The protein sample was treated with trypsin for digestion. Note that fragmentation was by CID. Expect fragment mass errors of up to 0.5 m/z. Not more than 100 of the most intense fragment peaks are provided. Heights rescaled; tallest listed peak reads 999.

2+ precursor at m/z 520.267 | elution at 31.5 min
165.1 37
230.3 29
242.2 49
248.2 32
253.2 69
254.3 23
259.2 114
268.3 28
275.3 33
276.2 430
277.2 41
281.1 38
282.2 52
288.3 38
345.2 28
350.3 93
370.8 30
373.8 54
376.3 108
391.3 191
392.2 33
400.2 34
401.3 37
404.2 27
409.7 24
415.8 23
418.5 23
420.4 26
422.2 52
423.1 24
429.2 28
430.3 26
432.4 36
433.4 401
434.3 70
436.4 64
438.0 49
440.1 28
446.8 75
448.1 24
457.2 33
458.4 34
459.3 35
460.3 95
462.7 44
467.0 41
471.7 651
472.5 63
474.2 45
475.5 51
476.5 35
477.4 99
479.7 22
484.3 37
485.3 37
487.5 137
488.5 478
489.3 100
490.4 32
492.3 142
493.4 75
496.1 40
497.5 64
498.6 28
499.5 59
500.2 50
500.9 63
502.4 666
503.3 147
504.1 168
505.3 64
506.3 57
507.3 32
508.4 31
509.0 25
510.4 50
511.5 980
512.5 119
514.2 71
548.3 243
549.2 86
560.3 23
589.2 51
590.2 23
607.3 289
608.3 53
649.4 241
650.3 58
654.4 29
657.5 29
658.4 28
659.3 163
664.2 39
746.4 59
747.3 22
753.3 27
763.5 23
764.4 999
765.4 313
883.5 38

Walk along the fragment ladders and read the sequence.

The uncharged mass of the precursor at m/z 520.267 (2+) is 1038.519 Da.

y series (read from the C-terminus; start 19.018, water plus a proton):
y1 376.3: +357.3 = K(+229.16)
y2 433.4: +57.1 = G
y3 548.3: +114.9 = D
y4 649.4: +101.1 = T
y5 764.4: +115.0 = D
Going from the last y ion to the whole peptide (MH+): 275.1 = a gap consistent with C(+57.02) + D, or F + Q, or M(+15.99) + Q

b series (read from the N-terminus; start 1.007, a proton):
b2 276.2: +275.2 = a gap consistent with C(+57.02) + D, or F + Q, or M(+15.99) + Q
b3 391.3: +115.1 = D
b4 492.3: +101.0 = T
b5 607.3: +115.0 = D
b6 664.2: +56.9 = G
(MH+ - H2O) less the final b ion: 357.3 = K(+229.16)

That gives {275.2}DTDGK(tmt); these steps do not settle the rest.

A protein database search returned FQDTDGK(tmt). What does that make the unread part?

The gap of 275.2 is FQ, calculated 275.127.
Calculated mass 1038.518 Da; observed 1038.519 Da.

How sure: high, 99%
Peak annotations: 248.2 a2, 259.2 b2-NH3, 276.2 b2, 376.3 y1, 391.3 b3, 392.2 b3 iso1, 433.4 y2, 434.3 y2 iso1, 492.3 b4, 511.5 precursor-H2O++, 548.3 y3, 549.2 y3 iso1, 607.3 b5, 608.3 b5 iso1, 649.4 y4, 650.3 y4 iso1, 664.2 b6, 764.4 y5, 765.4 y5 iso1